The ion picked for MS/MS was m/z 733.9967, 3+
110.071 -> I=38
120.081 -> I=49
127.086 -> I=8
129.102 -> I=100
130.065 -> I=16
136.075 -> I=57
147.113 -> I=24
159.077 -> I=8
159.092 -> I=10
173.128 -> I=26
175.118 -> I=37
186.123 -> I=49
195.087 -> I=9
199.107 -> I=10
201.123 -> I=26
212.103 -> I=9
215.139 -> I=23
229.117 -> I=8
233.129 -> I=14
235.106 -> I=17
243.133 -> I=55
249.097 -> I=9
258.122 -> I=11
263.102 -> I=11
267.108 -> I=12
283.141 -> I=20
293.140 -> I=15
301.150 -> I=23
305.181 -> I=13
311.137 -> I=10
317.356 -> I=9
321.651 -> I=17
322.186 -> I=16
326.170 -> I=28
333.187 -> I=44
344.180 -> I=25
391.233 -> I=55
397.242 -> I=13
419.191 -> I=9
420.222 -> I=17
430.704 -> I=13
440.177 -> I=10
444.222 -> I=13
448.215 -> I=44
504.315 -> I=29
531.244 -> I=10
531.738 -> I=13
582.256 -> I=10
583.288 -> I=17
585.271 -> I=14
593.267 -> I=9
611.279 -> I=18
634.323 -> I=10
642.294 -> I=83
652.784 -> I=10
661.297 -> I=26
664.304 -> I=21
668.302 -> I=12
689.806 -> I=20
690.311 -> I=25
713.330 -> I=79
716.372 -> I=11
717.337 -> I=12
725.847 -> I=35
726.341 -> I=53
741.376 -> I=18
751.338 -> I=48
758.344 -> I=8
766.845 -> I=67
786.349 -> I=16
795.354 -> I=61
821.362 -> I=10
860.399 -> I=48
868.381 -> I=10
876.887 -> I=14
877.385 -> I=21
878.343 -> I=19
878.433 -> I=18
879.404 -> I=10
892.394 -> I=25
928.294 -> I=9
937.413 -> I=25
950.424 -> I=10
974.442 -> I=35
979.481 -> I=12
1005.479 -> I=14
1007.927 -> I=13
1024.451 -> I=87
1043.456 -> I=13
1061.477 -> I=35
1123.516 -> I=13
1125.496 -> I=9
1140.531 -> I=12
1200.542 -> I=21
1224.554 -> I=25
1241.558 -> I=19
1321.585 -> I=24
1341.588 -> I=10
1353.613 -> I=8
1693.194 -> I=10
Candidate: GKDFYGPGGPYSNFAGHDASR
Confidence: secure, 99%
Modifications: none | Monoisotopic mass: 2198.9770 Da | Precursor error: -4.0 ppm | From protein: Membrane-associated progesterone receptor component 1-like (LOC116289584, A0A6P8HII7) | Position in protein: 91-111 | Neutral mass: 2198.968 Da | Residues whose order the peaks leave open: G1-K2, P7-G8, A19-S20
Marked peaks:
175.118 → y1
333.187 → y3
585.271 → y5
293.140 → y5²⁺
642.294 → y6
321.651 → y6²⁺
713.330 → y7
860.399 → y8
430.704 → y8²⁺
974.442 → y9
1061.477 → y10
531.244 → y10²⁺
1224.554 → y11
1321.585 → y12
661.297 → y12²⁺
689.806 → y13²⁺
766.845 → y15²⁺
795.354 → y16²⁺
950.424 → y18²⁺
1007.927 → y19²⁺
186.123 → b2
301.150 → b3
448.215 → b4
611.279 → b5
668.302 → b6
879.404 → b9
876.887 → b17²⁺
1043.456 → y10-H2O
652.784 → y12-NH3²⁺
758.344 → y15-NH3²⁺
786.349 → y16-H2O²⁺
283.141 → b3-H2O
593.267 → b5-H2O
868.381 → b17-NH3²⁺
420.222 → a4
583.288 → a5
159.077 → int(AS)
195.087 → int(GH)
212.103 → int(GPG)
235.106 → int(DF-CO)
263.102 → int(DF)
311.137 → int(FY)
110.071 → Imm-H
120.081 → Imm-F
136.075 → Imm-Y
690.311 → y13²⁺ 13C
877.385 → b17²⁺ 13C

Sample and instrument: Sample origin: Actinia fragacea. Sample conditions: material: nematocysts; extract: SDT buffer protein extract, trypsin digest. Enzymatic digestion was performed using trypsin. Spectrometer: Q Exactive HF.